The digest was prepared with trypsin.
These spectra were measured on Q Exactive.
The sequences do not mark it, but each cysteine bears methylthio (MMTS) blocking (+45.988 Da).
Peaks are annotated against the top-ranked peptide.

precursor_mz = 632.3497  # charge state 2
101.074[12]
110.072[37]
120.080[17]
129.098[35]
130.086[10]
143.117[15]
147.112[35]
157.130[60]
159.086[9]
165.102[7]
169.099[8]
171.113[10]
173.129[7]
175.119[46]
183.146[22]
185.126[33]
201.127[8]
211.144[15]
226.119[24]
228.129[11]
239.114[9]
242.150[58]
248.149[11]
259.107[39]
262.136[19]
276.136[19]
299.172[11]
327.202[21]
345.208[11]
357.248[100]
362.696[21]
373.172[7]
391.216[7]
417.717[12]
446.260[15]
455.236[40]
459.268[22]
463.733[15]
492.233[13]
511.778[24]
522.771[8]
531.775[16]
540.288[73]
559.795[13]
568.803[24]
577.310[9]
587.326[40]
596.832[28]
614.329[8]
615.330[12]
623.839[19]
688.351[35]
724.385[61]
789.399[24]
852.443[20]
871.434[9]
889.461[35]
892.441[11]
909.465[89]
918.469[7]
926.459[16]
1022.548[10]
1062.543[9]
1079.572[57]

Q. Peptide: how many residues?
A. 12 residues long.

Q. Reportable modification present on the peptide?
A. No, none to report.

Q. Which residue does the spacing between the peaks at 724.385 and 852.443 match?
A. Observed 128.058, residue mass 128.059, matched to glutamine (Q).

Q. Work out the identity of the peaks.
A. y1+ (175.119), y4+ (459.268), y5+ (587.326), y6+ (724.385), y6++ (362.696), y7+ (852.443), y8+ (909.465), y8++ (455.236), y9+ (1022.548), y9++ (511.778), y10+ (1079.572), y10++ (540.288), y11++ (596.832), b2+ (185.126), b3+ (242.150), y8-NH3+ (892.441), y10-NH3+ (1062.543), y10-NH3++ (531.775), p-NH3++ (623.839), int(LG-CO) (143.117), int(LG) (171.113), int(LGQ) (299.172), imm H (110.072)

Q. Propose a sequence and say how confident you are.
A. {"ALGLGQHQNAVR": "confident"}
Likely co-fragmented peptide: GAPLHTPVTEDK [z=2] - y1+ (147.112), b3+ (226.119), y4+ (492.233), b6+ (577.310), y6+ (688.351), y7+ (789.399), y8+ (926.459)